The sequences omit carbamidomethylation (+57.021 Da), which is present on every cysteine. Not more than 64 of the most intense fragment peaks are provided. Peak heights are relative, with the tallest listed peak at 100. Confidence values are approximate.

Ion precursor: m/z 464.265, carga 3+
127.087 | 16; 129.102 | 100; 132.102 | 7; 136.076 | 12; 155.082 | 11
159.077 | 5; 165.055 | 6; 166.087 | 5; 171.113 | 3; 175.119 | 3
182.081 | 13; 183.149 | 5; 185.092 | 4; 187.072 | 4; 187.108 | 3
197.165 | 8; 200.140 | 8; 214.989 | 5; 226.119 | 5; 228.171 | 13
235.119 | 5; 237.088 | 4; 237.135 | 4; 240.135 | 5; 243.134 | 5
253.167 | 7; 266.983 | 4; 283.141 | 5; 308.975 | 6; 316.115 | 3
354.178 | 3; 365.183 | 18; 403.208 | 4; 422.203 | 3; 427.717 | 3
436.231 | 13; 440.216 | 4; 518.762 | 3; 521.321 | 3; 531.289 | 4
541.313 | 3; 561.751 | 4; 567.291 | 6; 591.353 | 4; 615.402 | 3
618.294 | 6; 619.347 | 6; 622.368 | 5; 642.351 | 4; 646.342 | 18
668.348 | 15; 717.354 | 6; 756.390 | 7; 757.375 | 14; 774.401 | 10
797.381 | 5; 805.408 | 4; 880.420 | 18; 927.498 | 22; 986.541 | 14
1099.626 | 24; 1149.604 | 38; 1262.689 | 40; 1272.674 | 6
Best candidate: KIIRPSETAGRY
Conf.: 99%
Elemental formula: C61H103N19O18; Theoretical neutral mass: 1389.7728 Da; Share of listed intensity explained: 21%; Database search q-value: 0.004; Observed mass: 1389.773 Da; Cleavage: one end was not made by the enzyme; Stretches of unproven order: P5-E7, T8-R11
Peaks accounted for:
136.076 → imm. Y
182.081 → y1
518.762 → y9^2+
567.291 → y5
880.420 → y8
1149.604 → y10
1262.689 → y11

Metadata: Species sampled: Caenorhabditis elegans. Proteins were proteolysed with chymotrypsin.